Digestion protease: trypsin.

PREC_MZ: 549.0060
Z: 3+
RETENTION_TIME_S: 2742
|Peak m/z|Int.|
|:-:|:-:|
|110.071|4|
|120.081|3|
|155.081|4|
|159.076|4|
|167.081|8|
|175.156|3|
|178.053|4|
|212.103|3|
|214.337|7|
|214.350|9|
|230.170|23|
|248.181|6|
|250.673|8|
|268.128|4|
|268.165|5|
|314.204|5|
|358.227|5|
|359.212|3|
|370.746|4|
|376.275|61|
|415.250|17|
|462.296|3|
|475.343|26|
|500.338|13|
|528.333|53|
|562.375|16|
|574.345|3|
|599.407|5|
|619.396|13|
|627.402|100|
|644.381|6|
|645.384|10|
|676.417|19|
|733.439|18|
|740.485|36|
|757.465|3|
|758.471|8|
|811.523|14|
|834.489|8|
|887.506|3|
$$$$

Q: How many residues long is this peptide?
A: It has 13 residues.

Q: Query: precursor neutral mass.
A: The neutral mass is 1643.996 Da, from (m/z − 1.00728) × 3.

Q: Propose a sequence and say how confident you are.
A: [+229.1629]-QGIVLATGGGSVK[+229.1629]
ID confidence: 99%

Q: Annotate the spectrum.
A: 376.275 y_1 | 475.343 y_2 | 562.375 y_3 | 619.396 y_4 | 676.417 y_5 | 733.439 y_6 | 834.489 y_7 | 358.227 b_1 | 415.250 b_2 | 528.333 b_3 | 627.402 b_4 | 740.485 b_5 | 811.523 b_6 | 887.506 y_8-H2O | 500.338 a_3 | 599.407 a_4 | 159.076 internal TG | 230.170 intact tag

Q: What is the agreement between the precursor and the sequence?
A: m/z (calc) = 549.0065; error = -0.9 ppm.

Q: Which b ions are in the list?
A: b1, b2, b3, b4, b5 and b6.